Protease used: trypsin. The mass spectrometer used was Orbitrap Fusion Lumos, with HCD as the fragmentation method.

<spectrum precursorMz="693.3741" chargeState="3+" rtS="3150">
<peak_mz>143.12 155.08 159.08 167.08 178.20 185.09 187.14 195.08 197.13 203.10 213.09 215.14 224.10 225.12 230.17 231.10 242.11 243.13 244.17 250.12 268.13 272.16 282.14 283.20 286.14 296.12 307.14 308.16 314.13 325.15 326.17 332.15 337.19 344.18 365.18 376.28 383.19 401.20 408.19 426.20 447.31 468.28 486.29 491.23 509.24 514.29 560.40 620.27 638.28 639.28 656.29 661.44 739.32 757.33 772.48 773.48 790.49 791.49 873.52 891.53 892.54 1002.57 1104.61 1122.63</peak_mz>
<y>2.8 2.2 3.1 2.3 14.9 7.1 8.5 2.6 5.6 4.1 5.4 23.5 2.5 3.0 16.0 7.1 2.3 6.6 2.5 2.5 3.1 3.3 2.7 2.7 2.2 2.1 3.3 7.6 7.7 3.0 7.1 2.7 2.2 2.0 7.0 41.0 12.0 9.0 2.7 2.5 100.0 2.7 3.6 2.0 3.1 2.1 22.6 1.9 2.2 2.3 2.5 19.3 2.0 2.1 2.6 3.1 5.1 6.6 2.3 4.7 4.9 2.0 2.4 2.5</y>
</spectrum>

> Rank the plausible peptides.
EITGIGPSTTTETETIAK[TMT6plex]
Probability correct: 99%

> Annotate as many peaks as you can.
155.08: internal-GP, 159.08: internal-TG, 167.08: internal-PS-H2O, 185.09: internal-PS, 203.10: internal-TT, 213.09: internal-TE-H2O, 215.14: a2, 224.10: internal-GPS-H2O, 225.12: b2-H2O, 230.17: cleaved tag, 231.10: internal-TE, 242.11: internal-GPS, 243.13: b2, 268.13: internal-PST-H2O, 272.16: internal-ITG, 286.14: internal-PST, 314.13: internal-TTE-H2O, 326.17: b3-H2O, 332.15: internal-TTE, 344.18: b3, 376.28: y1, 383.19: b4-H2O, 401.20: b4, 447.31: y2, 486.29: a5, 514.29: b5, 560.40: y3, 661.44: y4, 772.48: y5-H2O, 790.49: y5, 873.52: y6-H2O, 891.53: y6, 892.54: y6 13C, 1002.57: y7-H2O